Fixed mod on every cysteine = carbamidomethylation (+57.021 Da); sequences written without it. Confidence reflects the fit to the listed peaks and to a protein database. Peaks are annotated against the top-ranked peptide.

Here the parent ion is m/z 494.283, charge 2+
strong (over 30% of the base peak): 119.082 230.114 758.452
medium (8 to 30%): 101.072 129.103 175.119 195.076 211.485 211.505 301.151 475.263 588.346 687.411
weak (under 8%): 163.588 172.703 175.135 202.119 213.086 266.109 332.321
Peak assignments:
175.119  y1
475.263  y4
588.346  y5
687.411  y6
758.452  y7
230.114  b2
301.151  b3
213.086  b2-NH3
202.119  a2
101.072  immonium Q
Matches: {"TQAVITQAR": "99%"}
PTMs: none | Formula: C41H74N14O14 | Calculated mass: 986.5509 Da | Bonds covered: 5 of 8 | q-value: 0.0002 | Protein match: DUF541 domain-containing protein (H16_A2977, Q0K7G8) | Position in protein: 70-78 | Taxon: Cupriavidus necator | Order not shown by the fragments: T1-Q2, T6-A8

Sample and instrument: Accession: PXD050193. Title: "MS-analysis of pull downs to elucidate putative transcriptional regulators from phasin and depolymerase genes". The sample was taken from Cupriavidus necator H16. The sample: strain: Re2058/pCB113 (derived from H16); material: promoter pull-down eluate from crude protein extract; medium: mineral salts medium with canola oil and urea; treatment: promoter DNA pull-down. Proteins were cut into peptides with trypsin. Instrument | Q Exactive HF. Where isotope peaks gave a fragment's charge, it was converted to its singly charged m/z.